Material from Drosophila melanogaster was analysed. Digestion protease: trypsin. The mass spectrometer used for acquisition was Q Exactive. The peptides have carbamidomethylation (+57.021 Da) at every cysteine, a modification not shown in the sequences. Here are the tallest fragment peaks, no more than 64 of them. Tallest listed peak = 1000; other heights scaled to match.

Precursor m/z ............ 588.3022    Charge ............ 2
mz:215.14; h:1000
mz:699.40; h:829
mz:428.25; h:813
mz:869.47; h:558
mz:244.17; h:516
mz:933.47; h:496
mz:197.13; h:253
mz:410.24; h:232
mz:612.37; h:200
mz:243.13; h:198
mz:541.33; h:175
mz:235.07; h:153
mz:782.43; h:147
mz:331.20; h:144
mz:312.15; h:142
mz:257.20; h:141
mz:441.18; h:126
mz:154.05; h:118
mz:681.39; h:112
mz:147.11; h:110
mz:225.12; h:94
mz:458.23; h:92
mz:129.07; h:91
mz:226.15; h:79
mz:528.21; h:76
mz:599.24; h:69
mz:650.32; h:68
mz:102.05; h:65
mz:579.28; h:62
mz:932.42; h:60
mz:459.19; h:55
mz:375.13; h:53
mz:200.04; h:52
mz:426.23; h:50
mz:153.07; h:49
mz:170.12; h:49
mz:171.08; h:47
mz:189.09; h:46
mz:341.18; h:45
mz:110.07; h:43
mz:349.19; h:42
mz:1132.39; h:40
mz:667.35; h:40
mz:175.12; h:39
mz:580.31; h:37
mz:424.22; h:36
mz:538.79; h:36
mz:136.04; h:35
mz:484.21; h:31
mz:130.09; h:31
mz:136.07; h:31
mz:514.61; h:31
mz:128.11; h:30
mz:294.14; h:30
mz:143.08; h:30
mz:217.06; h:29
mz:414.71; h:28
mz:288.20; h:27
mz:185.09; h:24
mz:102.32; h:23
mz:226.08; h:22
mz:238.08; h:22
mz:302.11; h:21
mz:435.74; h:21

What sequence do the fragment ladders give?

The precursor ion at m/z 588.3022 carries charge 2+, so its neutral mass is 1174.590 Da.

y fragments, read from the C-terminus, starting with one water and one proton (19.018):
y1 147.11: +128.09 = K
y2 244.17: +97.06 = P
y3 331.20: +87.03 = S
y4 428.25: +97.05 = P
y5 541.33: +113.08 = L/I
y6 612.37: +71.04 = A
y7 699.40: +87.03 = S
y9 933.47: +234.07 = maybe M(+15.99) + S; order not shown
From the final y ion to the whole peptide (MH+): 242.13 = maybe E + L/I, or K + N; order not shown

Result: (242.13 Da)(234.07 Da)SALPSPK, incomplete where a mass is shown. L is written for L/I.

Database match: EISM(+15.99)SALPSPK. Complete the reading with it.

- EI: calculated 242.127, observed 242.13
- SM(+15.99): calculated 234.067, observed 234.07
Its calculated mass is 1174.590 Da, and the precursor gives 1174.590.

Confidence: 99%
Assigned peaks: a1 102.05, y1-17 130.09, y1 147.11, int(PS) 185.09, a2 215.14, int(SM(+15.99)-18) 217.06, b2-18 225.12, y2-18 226.15, int(SM(+15.99)) 235.07, b2 243.13, y2 244.17, b3-18 312.15, y3 331.20, y4-18 410.24, y8-18^2+ 414.71, y4 428.25, y9-18^2+ 458.23, b4-18 459.19, y5 541.33, y6 612.37, y7-18 681.39, y7 699.40, y8-64 782.43, y9-64 869.47, y9 933.47